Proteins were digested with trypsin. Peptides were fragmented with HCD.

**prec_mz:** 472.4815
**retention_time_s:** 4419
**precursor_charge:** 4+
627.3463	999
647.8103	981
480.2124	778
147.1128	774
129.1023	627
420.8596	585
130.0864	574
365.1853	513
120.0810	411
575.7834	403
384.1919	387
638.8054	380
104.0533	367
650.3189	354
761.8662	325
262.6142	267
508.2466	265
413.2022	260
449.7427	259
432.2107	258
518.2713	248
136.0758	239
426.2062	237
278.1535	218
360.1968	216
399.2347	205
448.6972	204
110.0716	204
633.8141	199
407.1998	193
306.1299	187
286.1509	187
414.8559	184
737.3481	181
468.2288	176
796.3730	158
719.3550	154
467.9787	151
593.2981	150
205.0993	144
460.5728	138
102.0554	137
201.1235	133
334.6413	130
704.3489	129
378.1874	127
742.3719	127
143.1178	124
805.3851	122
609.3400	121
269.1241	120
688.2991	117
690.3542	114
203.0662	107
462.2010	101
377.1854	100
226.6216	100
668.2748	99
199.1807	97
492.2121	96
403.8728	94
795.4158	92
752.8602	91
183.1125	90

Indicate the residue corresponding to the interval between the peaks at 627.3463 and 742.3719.
gap=115.0256; residue=aspartate (D); residue mass=115.0269

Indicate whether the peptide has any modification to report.
Negative.

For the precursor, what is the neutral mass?
The calculation (m/z − 1.00728) × 4 returns 1885.897 Da.

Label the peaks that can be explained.
147.1128 = y1 +K | 278.1535 = y2 +M | 365.1853 = y3 +S | 480.2124 = y4 +D | 593.2981 = y5 +L | 650.3189 = y6 +G | 737.3481 = y7 +S | 420.8596 = y11^3 | 688.2991 = y12^2 +D | 286.1509 = b2 +ER | 399.2347 = b3 +L | 627.3463 = b5 +LD | 742.3719 = b6 +D | 449.7427 = b7^2 +R | 518.2713 = b8^2 +H | 575.7834 = b9^2 +D | 384.1919 = b9^3 | 413.2022 = b10^3 +S | 647.8103 = b11^2 +G | 432.2107 = b11^3 | 704.3489 = b12^2 +L | 761.8662 = b13^2 +D | 508.2466 = b13^3 | 805.3851 = b14^2 +S | 129.1023 = y1-H2O | 130.0864 = y1-NH3 | 462.2010 = y4-H2O | 269.1241 = b2-NH3 | 609.3400 = b5-H2O | 638.8054 = b11-H2O^2 | 752.8602 = b13-H2O^2 | 796.3730 = b14-H2O^2 | 102.0554 = a1 | 467.9787 = prec-H2O^4 | 468.2288 = prec-NH3^4 | 203.0662 = int(DS) | 104.0533 = M immonium | 110.0716 = H immonium

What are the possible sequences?
ERLLDDRHDSGLDSMK
Estimated probability: 99%

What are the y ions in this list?
y1, y2, y3, y4, y5, y6, y7, y11 and y12.

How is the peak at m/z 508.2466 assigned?
The identity of the m/z 508.2466 peak is b13^3: the first 13 residues (ERLLDDRHDSGLD), charge 3+.